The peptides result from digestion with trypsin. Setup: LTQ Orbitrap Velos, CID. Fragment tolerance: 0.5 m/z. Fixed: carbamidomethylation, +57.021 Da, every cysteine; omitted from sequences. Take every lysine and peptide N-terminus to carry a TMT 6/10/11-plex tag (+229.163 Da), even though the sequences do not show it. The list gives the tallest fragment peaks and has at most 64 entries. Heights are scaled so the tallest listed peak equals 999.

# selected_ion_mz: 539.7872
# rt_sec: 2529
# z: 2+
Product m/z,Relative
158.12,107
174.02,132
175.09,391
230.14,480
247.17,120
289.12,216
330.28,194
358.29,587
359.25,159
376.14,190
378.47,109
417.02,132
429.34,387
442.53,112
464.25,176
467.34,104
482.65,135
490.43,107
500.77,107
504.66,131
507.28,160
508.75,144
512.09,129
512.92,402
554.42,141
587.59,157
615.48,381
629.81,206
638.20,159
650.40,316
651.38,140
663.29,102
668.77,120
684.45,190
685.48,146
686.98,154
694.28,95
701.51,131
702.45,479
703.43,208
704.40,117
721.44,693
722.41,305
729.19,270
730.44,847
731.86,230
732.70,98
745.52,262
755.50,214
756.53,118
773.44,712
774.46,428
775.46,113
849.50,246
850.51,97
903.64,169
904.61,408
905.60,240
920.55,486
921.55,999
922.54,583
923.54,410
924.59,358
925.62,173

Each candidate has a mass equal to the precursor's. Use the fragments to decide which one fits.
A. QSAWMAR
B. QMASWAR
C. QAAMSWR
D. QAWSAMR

Candidate D: QAWSAMR.

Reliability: 99%
Identified fragments: 175.09 y1+ | 464.25 y4+ | 650.40 y5+ | 721.44 y6+ | 358.29 b1+ | 429.34 b2+ | 615.48 b3+ | 702.45 b4+ | 773.44 b5+ | 904.61 b6+ | 158.12 y1-NH3+ | 684.45 b4-H2O+ | 755.50 b5-H2O+ | 330.28 a1+ | 745.52 a5+ | 651.38 y5+ isotope | 722.41 y6+ isotope | 756.53 b5-H2O+ isotope | 774.46 b5+ isotope | 905.60 b6+ isotope